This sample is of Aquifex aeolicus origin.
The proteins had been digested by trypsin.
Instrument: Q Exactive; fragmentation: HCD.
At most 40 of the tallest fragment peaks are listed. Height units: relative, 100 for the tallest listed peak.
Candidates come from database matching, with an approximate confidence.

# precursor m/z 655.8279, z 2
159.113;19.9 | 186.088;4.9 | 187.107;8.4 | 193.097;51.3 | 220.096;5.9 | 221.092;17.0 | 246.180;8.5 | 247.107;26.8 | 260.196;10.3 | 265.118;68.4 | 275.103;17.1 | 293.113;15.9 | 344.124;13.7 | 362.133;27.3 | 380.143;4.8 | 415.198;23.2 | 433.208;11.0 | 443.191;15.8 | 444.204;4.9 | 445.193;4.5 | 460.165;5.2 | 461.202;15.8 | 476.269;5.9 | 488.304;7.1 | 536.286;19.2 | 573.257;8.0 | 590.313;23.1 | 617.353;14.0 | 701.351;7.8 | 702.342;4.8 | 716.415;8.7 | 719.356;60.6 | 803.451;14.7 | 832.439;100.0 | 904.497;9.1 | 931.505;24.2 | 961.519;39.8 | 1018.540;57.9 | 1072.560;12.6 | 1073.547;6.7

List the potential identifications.
#1 EYSVIENSEIK - 99%

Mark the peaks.
mz,ion
159.113,internal-SV-28
187.107,internal-SV
260.196,y2
265.118,a2
275.103,b2-18
293.113,b2
362.133,b3-18
380.143,b3
460.165,internal-ENSE
461.202,b4-18
476.269,y4
590.313,y5
701.351,y6-18
719.356,y6
832.439,y7
931.505,y8
1018.540,y9

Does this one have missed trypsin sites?
None were missed.

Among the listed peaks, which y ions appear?
y2, y4, y5, y6, y7, y8 and y9.

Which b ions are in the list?
b2 and b3.